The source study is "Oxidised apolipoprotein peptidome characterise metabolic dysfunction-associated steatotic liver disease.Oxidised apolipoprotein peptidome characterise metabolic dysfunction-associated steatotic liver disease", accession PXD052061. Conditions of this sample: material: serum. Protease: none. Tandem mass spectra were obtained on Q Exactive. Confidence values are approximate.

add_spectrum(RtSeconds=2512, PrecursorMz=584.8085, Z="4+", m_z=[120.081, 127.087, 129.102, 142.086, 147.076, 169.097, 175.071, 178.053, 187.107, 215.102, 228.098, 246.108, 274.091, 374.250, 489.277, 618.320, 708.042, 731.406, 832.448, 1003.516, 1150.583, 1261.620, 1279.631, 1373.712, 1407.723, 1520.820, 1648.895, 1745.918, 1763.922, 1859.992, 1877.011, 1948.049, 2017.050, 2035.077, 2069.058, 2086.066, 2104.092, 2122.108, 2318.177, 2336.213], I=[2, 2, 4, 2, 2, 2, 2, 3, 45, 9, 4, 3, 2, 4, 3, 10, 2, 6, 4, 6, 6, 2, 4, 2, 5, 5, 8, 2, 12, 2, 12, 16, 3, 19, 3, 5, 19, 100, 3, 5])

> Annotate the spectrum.
374.250 y3 +KAR; 489.277 y4 +D; 618.320 y5 +E; 731.406 y6 +L; 832.448 y7 +T; 1003.516 y9 +GN; 1150.583 y10 +F; 1279.631 y11 +E; 1407.723 y12 +K; 1648.895 y14 +KL; 1763.922 y15 +D; 1877.011 y16 +L; 1948.049 y17 +A; 2035.077 y18 +S; 2122.108 y19 +S; 708.042 y19+++; 215.102 b2 +DV; 1261.620 y11-H2O; 1745.918 y15-H2O; 1859.992 y16-NH3; 2104.092 y19-H2O; 187.107 a2; 2336.213 precursor; 147.076 int SS-CO; 175.071 int SS; 228.098 int SSA-H2O; 246.108 int SSA; 120.081 imm(F)

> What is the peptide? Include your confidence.
DVSSALDKLKEFGNTLEDKAR (prob. 99%)

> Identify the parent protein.
Apolipoprotein C-I (APOC1, P02654), residues 29 to 49.